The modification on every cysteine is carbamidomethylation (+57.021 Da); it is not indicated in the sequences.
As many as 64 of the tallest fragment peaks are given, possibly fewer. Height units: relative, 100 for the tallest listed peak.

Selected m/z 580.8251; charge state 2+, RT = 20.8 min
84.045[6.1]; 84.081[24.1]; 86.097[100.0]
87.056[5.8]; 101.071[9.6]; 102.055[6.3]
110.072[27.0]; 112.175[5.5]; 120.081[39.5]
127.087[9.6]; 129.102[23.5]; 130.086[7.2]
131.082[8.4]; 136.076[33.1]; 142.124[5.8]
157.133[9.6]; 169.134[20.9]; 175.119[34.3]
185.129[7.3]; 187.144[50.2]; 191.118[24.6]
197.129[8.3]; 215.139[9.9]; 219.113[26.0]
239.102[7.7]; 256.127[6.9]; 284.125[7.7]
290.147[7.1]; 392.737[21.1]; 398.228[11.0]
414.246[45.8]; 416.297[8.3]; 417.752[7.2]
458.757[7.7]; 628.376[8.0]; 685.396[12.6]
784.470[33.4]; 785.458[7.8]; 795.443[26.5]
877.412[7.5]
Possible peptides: {"ALYQGPDLKR": "98%"}
Mods: none | Chemical formula: C52H85N15O15 | Bonds covered: 5 of 9 | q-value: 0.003 | Observed mass: 1159.636 Da
Labelled peaks:
86.097 imm. L/I
175.119 y1
136.076 imm. Y
795.443 y7-H2O
84.081 imm. K-NH3
685.396 y6
398.228 y7-H2O 2+
101.071 imm. Q
157.133 a2
416.297 y3
628.376 y5
185.129 b2
84.045 imm. Q-NH3

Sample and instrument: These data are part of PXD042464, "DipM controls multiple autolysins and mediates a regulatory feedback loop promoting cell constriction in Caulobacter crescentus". The sample comes from Caulobacter vibrioides. Peptides were generated by digestion with trypsin. Spectra from Q Exactive Plus, fragmentation method HCD.